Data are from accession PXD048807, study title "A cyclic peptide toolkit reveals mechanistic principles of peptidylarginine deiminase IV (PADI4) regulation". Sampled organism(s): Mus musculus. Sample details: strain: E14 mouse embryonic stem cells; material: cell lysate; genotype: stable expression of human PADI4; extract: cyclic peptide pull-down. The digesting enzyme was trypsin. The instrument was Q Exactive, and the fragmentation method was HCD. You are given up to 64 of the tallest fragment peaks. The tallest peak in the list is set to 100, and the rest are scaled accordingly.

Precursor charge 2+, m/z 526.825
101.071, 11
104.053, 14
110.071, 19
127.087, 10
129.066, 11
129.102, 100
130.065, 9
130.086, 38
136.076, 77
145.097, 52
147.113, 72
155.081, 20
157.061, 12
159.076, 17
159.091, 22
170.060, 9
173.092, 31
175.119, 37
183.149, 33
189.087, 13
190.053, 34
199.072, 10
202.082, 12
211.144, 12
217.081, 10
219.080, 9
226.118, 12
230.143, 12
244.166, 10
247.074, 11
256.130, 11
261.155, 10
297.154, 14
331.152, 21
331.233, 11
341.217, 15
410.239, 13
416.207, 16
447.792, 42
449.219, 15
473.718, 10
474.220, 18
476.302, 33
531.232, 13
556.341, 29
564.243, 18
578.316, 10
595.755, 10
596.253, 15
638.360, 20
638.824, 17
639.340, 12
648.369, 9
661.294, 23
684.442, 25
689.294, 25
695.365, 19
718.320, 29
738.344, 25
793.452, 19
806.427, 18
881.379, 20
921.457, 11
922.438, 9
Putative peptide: TGPIKPQAIK - very high
Mods: none
Chemical formula: C48H85N13O13
Calculated mass: 1051.6390 Da
Backbone bonds with an ion: 8 of 9
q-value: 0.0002
Protein: Protein PRRC2C (Prrc2c, Q3TLH4)
Location: 2831-2840
Order not shown by the fragments: P6-Q7
Assigned peaks: 147.113 y1; 331.233 y3; 556.341 y5; 684.442 y6; 447.792 y8(2+); 476.302 y9(2+); 159.076 b2; 256.130 b3; 793.452 b8; 129.102 y1-H2O; 130.086 y1-NH3; 297.154 internal PQA; 410.239 internal PQAI; 101.071 Q immonium